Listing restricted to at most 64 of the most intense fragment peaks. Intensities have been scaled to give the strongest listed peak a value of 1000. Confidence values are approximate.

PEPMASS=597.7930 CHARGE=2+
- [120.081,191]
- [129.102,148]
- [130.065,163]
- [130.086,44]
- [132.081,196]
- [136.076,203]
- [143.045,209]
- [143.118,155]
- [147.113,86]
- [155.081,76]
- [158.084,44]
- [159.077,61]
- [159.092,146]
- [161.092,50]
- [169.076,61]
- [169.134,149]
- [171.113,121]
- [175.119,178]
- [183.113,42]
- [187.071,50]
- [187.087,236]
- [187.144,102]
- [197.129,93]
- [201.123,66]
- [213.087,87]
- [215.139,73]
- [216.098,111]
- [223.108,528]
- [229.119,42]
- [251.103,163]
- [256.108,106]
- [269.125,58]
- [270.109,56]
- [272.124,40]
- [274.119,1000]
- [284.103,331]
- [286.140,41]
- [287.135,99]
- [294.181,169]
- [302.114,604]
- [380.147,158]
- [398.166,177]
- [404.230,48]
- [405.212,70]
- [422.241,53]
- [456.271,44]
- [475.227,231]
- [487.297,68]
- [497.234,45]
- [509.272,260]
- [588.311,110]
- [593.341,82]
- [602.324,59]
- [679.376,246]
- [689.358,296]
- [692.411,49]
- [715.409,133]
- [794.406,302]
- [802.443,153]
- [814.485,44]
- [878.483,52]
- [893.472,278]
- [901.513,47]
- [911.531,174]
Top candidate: DWVDGISQFK, 0.99
Mass error: -0.2 ppm; Matched intensity: 42%; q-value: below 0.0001; Protein's organism: Mus musculus; Observed mass: 1193.571 Da; Specificity: one end was not made by the enzyme
Assignments:
y1	147.113
y2	294.181
y3	422.241
y4	509.272
y6	679.376
y7	794.406
y8	893.472
b2	302.114
y1-H2O	129.102
y1-NH3	130.086
y3-H2O	404.230
y3-NH3	405.212
b2-H2O	284.103
a2	274.119
internal VDG	272.124
internal DGI	286.140
F immonium	120.081
W immonium	159.092

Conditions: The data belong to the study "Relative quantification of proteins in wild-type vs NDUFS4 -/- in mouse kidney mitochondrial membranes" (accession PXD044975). The sample originates from Mus musculus. The sample: material: kidney mitochondrial membranes; genotype: wild type; health: healthy; time: age 4-5 weeks. Digestion enzyme: trypsin. MS2 spectra: HCD, acquired on Q Exactive HF.